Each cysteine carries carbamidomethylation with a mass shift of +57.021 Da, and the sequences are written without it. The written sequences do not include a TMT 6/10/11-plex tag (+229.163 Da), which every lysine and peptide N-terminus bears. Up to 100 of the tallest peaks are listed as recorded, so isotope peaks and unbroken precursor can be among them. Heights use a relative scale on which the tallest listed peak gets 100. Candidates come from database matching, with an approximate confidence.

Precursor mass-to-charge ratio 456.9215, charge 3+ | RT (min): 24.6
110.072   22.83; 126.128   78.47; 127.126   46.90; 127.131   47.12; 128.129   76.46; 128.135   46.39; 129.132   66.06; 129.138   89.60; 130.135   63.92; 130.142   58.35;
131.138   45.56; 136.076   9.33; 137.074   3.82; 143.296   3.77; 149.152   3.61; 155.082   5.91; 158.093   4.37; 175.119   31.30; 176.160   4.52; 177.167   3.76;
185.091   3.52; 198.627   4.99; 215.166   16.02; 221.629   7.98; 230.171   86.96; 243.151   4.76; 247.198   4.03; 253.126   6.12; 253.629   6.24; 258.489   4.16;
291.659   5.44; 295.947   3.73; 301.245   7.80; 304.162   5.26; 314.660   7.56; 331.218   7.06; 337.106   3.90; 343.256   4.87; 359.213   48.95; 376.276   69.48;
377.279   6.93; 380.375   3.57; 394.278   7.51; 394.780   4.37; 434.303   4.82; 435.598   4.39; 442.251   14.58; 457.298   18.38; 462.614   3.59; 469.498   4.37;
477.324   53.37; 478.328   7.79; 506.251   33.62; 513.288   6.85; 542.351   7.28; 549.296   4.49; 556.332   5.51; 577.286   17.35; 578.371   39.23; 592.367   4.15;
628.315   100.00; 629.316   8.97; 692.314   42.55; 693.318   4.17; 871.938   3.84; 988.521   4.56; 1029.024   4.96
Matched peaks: 126.128 tag reporter, 127.126 tag reporter, 127.131 tag reporter, 128.129 tag reporter, 128.135 tag reporter, 129.132 tag reporter, 129.138 tag reporter, 130.135 tag reporter, 130.142 tag reporter, 131.138 tag reporter, 230.171 intact tag, 331.218 a1+, 359.213 b1+, 376.276 y1+, 377.279 y1+ M+1, 442.251 b2-CH4SO+, 477.324 y2+, 478.328 y2+ M+1, 506.251 b2+, 513.288 b3-CH4SO+, 549.296 a3+, 577.286 b3+, 578.371 y3+, 628.315 b4-CH4SO+, 629.316 b4-CH4SO+ M+1, 692.314 b4+, 693.318 b4+ M+1
Likeliest peptide: EM[Oxidation]ADVTTK (confidence 99%)
Elemental formula: C52[13C]8H103N11[15N]2O20S | Calculated mass: 1367.7372 Da | Error: +4.0 ppm | Share of listed intensity explained: 81% | Backbone bonds with an ion: 7 of 7 | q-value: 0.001 | Source protein: Titin (Ttn, A2ASS6) | Organism: Mus musculus | Measured neutral mass: 1367.743 Da

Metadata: Source organism: Mus musculus. Recorded for this sample: material: skeletal muscle. The enzyme used for digestion was trypsin. Measured on Q Exactive HF.